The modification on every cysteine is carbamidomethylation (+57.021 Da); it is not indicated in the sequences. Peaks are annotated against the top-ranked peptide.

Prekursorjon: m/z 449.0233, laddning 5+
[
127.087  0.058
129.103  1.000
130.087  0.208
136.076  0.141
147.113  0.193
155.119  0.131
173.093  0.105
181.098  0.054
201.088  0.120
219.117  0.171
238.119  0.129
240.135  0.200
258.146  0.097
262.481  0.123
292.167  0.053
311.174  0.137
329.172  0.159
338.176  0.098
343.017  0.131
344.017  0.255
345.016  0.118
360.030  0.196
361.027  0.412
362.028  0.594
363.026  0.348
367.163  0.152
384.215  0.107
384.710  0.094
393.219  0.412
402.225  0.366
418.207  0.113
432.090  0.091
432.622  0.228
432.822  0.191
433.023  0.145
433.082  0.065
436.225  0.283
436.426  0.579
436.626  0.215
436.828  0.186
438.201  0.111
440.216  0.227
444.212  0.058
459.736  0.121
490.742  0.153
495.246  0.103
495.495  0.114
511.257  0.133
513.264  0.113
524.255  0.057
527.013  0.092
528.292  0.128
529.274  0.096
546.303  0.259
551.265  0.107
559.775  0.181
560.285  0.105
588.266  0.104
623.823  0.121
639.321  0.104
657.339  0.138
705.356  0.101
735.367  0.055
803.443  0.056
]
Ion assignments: 147.113 y1; 546.303 y4; 803.443 y6; 402.225 y6²⁺; 459.736 y7²⁺; 524.255 y8²⁺; 559.775 y9²⁺; 623.823 y10²⁺; 705.356 y11²⁺; 513.264 y12³⁺; 129.103 y1-H2O; 130.087 y1-NH3; 528.292 y4-H2O; 529.274 y4-NH3; 393.219 y6-H2O²⁺; 551.265 y9-NH3²⁺; 311.174 b3-CH4SO; 440.216 b4-CH4SO; 219.117 a2; 436.225 precursor-CH4SO⁵⁺; 444.212 int(KAED); 136.076 imm. Y; 436.426 precursor-CH4SO⁵⁺ iso1; 436.626 precursor-CH4SO⁵⁺ iso2; 436.828 precursor-CH4SO⁵⁺ iso3
Best hit: M(ox)VQEAEKYKAEDEKQRDK (confidence 99%)
Modified residues: oxidation on M1; Precursor error: +2.6 ppm; Explained intensity: 49%; Protein match: Heat shock cognate 71 kDa protein (HSPA8, P11142); Protein's organism: Homo sapiens; Order not fixed by the main ion series: M1-E6, E13-K14, Q15-D17

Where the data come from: Sample species: Homo sapiens. Proteolysis was carried out with trypsin. The spectra were recorded with HCD fragmentation.